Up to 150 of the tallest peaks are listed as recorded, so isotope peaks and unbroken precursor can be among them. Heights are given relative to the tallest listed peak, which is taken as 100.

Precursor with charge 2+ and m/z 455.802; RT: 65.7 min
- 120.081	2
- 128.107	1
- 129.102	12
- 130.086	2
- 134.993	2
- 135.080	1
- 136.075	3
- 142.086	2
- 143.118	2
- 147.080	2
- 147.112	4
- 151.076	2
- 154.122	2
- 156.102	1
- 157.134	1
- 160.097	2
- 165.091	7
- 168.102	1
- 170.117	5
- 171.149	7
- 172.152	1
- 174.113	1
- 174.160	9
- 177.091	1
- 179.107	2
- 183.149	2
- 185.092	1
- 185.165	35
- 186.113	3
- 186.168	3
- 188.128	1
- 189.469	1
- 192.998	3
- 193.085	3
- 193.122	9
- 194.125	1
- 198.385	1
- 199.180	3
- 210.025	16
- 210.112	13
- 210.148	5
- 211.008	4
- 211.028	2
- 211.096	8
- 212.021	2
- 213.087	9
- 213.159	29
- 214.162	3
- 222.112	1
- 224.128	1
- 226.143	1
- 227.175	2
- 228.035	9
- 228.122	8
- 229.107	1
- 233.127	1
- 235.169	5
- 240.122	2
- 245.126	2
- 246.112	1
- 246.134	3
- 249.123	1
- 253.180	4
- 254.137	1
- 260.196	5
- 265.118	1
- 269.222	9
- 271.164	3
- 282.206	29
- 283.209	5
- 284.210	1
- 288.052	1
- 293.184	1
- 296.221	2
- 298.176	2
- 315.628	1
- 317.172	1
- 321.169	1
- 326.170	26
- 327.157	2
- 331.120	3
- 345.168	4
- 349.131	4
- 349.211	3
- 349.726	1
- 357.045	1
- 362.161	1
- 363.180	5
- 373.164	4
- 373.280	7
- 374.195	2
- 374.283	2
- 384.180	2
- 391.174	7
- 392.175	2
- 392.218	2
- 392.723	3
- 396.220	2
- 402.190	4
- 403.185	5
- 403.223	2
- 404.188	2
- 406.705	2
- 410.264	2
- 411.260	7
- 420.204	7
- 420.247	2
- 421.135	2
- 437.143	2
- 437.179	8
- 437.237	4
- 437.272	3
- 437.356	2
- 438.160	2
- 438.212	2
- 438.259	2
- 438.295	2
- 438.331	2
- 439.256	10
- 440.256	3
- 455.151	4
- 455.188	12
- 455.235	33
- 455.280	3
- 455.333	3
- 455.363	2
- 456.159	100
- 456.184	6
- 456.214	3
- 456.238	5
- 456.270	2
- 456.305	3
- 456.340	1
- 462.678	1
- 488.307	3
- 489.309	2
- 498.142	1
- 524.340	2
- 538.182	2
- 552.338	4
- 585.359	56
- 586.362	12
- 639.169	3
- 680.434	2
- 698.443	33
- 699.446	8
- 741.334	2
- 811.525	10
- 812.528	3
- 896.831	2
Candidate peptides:
1. VLIPDILK - 99%
Formula: C44H79N9O11
Theoretical neutral mass: 909.5899 Da
Intensity explained: 33%
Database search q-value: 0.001
Protein match: Dienelactone hydrolase domain-containing protein (CAALFM_C401840CA, A0A1D8PLD7)
Observed mass: 909.589 Da
Peak assignments: 129.102 = y1-H2O, 130.086 = y1-NH3, 147.112 = y1, 185.165 = a2, 186.168 = a2 isotope, 213.159 = b2, 214.162 = b2 isotope, 260.196 = y2, 293.184 = y5++, 326.170 = int. IPD, 349.726 = y6++, 373.280 = y3, 374.283 = y3 isotope, 439.256 = int. LIPD, 440.256 = int. LIPD isotope, 488.307 = y4, 489.309 = y4 isotope, 585.359 = y5, 586.362 = y5 isotope, 680.434 = y6-H2O, 698.443 = y6, 699.446 = y6 isotope, 811.525 = y7, 812.528 = y7 isotope

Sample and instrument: Material from Candida albicans was analysed. The sample: strain: SC5314; material: biofilm-derived extracellular vesicles; medium: RPMI 1640 with HEPES; time: 48 h biofilm growth. Enzymatic digestion was performed using trypsin. Tandem mass spectra were obtained on Q Exactive HF.